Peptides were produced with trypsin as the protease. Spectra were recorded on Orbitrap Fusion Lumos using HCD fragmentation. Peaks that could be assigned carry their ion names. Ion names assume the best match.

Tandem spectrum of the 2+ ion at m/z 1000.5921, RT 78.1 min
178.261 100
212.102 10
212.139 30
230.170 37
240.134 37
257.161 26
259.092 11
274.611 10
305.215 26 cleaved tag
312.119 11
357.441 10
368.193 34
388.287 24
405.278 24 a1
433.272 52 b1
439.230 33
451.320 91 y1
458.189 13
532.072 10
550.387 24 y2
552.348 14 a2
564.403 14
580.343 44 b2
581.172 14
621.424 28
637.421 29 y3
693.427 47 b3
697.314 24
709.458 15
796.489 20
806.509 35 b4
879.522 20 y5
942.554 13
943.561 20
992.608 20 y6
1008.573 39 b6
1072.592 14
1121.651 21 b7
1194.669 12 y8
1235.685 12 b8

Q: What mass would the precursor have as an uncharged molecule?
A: Result 1999.170 Da; calc: (m/z − 1.00728) × 2.

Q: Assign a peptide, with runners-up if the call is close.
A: {"(+304.21)-QFLLSDINQSVK(+304.21)": "99%"}

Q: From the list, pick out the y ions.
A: y1, y2, y3, y5, y6 and y8.

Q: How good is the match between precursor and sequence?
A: Against the calculated m/z of 1000.5872, the error is +4.9 ppm.

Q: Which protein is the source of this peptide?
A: Phenylalanine--tRNA ligase, mitochondrial (Fars2, Q99M01), residues 342 to 353.

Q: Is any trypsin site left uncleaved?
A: Count: 0.